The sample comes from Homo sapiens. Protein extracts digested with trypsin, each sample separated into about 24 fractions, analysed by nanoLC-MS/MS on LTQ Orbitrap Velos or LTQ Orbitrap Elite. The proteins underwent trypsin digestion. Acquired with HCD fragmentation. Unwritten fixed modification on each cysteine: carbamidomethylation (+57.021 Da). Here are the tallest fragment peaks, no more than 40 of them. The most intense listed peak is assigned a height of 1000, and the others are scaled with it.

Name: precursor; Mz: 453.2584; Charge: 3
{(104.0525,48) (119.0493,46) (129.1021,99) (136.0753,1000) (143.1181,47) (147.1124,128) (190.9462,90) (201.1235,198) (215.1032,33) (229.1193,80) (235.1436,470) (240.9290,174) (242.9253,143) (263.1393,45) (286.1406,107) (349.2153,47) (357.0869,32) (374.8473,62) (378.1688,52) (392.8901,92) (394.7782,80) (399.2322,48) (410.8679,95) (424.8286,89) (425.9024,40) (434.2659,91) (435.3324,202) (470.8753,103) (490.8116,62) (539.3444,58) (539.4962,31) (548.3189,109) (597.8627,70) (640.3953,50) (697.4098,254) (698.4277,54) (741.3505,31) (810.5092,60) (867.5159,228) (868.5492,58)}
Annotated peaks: 136.0753 (Y immonium), 235.1436 (a2), 697.4098 (y6), 867.5159 (y8), 201.1235 (int DL-CO), 147.1124 (y1), 548.3189 (y10++), 286.1406 (int DLG), 129.1021 (y1-H2O), 434.2659 (y8++), 229.1193 (int DL), 597.8627 (y11++), 490.8116 (y9++), 810.5092 (y7), 539.3444 (y4), 378.1688 (b3), 640.3953 (y5), 349.2153 (y6++), 263.1393 (b2), 215.1032 (int VD)
Best match: YVDLGLGTHRVK
ID confidence: 99%
Mods: none
Formula: C61H100N18O17
Intensity explained: 67%
Cleavages seen: 9 of 11
Organism: Homo sapiens
Precursor neutral mass: 1356.753 Da